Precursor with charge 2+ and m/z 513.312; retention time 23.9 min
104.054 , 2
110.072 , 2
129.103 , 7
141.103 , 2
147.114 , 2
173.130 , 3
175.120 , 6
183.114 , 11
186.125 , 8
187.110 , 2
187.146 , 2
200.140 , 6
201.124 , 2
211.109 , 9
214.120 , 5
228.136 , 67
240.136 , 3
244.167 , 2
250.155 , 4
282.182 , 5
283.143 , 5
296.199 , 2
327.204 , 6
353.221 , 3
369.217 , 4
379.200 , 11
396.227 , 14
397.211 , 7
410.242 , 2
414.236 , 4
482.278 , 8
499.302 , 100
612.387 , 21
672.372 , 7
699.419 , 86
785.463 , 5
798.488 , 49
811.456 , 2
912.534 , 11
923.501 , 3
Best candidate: LNVSIPAGVR - 0.99
PTMs: none | Molecular formula: C45H80N14O13 | Monoisotopic mass: 1024.6029 Da | Share of listed intensity explained: 87% | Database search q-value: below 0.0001 | Source protein: Molecular chaperone DnaJ (C3Y92_06820, A0A4V0YQN9) | Residues: 200-209 | Observed mass: 1024.609 Da
Peaks accounted for: 173.130 [int. SI-CO]; 175.120 [y1+]; 183.114 [int. SI-H2O]; 186.125 [int. NV-CO]; 187.110 [int. VS]; 200.140 [a2+]; 201.124 [int. SI]; 211.109 [b2-NH3+]; 214.120 [int. NV]; 228.136 [b2+]; 250.155 [y5++]; 282.182 [int. IPA]; 327.204 [b3+]; 369.217 [int. SIPA]; 396.227 [b4-H2O+]; 397.211 [b4-NH3+]; 414.236 [b4+]; 482.278 [y5-NH3+]; 499.302 [y5+]; 612.387 [y6+]; 699.419 [y7+]; 798.488 [y8+]; 912.534 [y9+]

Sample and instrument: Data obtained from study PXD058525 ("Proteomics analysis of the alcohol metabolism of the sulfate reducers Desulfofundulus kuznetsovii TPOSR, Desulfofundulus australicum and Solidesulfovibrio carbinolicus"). Mid-exponential cells pelleted, sonicated, reduced (DTT), urea-denatured, acrylamide-alkylated, protein aggregation capture on magnetic beads, on-bead trypsin digestion, C8 cleanup; label-free nLC-MS/MS on Orbitrap Exploris 480. Sample details: material: cells; genotype: wild type; treatment: electron donor: ethanol; dose: 20 mM; medium: sulfate basal medium with cobalt and vitamin B12; time: mid-exponential phase. Proteins were subjected to digestion with trypsin. Mass spectrometer: Orbitrap Exploris 480. Fragmentation method: HCD.